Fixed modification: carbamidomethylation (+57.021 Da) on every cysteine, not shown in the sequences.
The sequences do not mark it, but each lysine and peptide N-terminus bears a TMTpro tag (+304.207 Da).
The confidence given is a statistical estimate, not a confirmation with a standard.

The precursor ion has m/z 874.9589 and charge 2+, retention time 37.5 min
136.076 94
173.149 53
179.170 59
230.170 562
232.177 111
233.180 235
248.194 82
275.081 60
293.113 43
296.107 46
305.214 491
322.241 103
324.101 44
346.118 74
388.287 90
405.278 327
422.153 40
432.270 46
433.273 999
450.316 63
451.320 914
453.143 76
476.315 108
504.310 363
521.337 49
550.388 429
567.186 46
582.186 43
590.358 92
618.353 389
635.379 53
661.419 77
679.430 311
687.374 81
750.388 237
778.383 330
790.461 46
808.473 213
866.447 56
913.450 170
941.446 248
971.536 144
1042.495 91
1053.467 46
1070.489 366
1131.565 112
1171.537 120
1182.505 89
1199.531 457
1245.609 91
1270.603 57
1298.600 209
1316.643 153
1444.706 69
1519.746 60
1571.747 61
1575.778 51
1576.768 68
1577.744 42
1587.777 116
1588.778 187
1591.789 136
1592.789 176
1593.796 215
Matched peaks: 451.32 y1 +K, 550.39 y2 +V, 679.43 y3 +E, 808.47 y4 +E, 971.54 y5 +Y, 1131.57 y6 +C, 1245.61 y7 +N, 1316.64 y8 +A, 433.27 b1 +Q, 504.31 b2 +A, 618.35 b3 +N, 778.38 b4 +C, 941.45 b5 +Y, 1070.49 b6 +E, 1199.53 b7 +E, 1298.60 b8 +V, 661.42 y3-H2O, 790.46 y4-H2O, 1053.47 b6-NH3, 1182.51 b7-NH3, 405.28 a1, 476.32 a2, 590.36 a3, 750.39 a4, 913.45 a5, 1042.50 a6, 1171.54 a7, 1270.60 a8, 866.45 precursor-NH3++, 275.08 internal-NC, 293.11 internal-YE, 296.11 internal-CY-CO, 324.10 internal-CY, 346.12 internal-ANC, 422.15 internal-YEE, 453.14 internal-CYE, 567.19 internal-NCYE, 582.19 internal-CYEE, 136.08 immonium Y, 305.21 whole tag
Possible sequences:
- QANCYEEVK	0.99
Formula: C63[13C]14H123N15[15N]4O24S
Monoisotopic mass: 1747.9060 Da
Matched intensity: 75%
Cleavages seen: 8 of 8
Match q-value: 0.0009
Source protein: Cofilin-1 (CFL1, P23528)
Location: 136-144
Species: Homo sapiens
Measured neutral mass: 1747.903 Da
Specificity: one end was not made by the enzyme
Stretches of unproven order: none

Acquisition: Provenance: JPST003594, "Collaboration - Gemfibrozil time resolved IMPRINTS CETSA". Organism of origin: Homo sapiens. Conditions of this sample: strain: PC3; fraction: 5. Peptides were generated by digestion with trypsin. The spectra come from Q Exactive, and fragmentation was by HCD.